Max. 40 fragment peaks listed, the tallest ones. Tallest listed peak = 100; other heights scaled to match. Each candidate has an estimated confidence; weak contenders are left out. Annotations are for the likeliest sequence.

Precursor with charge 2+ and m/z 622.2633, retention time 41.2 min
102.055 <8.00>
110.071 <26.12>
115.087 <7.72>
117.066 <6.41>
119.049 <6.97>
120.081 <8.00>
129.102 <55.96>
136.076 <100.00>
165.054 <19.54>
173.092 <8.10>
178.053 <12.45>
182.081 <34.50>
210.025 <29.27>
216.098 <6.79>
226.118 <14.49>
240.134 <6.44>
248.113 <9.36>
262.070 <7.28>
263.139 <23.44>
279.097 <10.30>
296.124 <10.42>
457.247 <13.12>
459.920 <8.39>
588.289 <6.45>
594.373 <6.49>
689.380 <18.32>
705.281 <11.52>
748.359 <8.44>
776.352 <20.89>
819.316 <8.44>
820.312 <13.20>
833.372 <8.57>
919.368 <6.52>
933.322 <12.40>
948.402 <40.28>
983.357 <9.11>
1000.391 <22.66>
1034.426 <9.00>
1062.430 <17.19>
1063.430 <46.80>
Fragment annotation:
m/z 182.081: y1 +Y
m/z 296.124: y2 +N
m/z 1000.391: y9
m/z 457.247: b5
m/z 588.289: b6 +M
m/z 776.352: b8 +GM
m/z 833.372: b9 +G
m/z 948.402: b10 +N(+0.98)
m/z 1062.430: b11 +N
m/z 279.097: y2-NH3
m/z 983.357: y9-NH3
m/z 226.118: b3-H2O
m/z 117.066: a2
m/z 748.359: a8
m/z 136.076: imm. Y
Best match: GSVGRMGMGN(+0.98)NY [0.99]
Chemical formula: C49H78N16O18S2
Error: -0.1 ppm
Bond coverage: 7 of 11
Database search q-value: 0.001
Protein match: Heterogeneous nuclear ribonucleoprotein H3 (HNRNPH3, P31942)
Taxon: Homo sapiens
Observed mass: 1242.512 Da
Order not fixed by the main ion series: G1-V3, G4-R5, G7-M8

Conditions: Biological source: Homo sapiens. Recorded for this sample: material: prefrontal cortex, sarkosyl-insoluble filament extract; clinical group: FTLD-TDP type C; extract: sarkosyl-insoluble, chymotrypsin digest; fraction: 2. The proteins were cleaved with chymotrypsin. Instrument: Q Exactive Plus, HCD.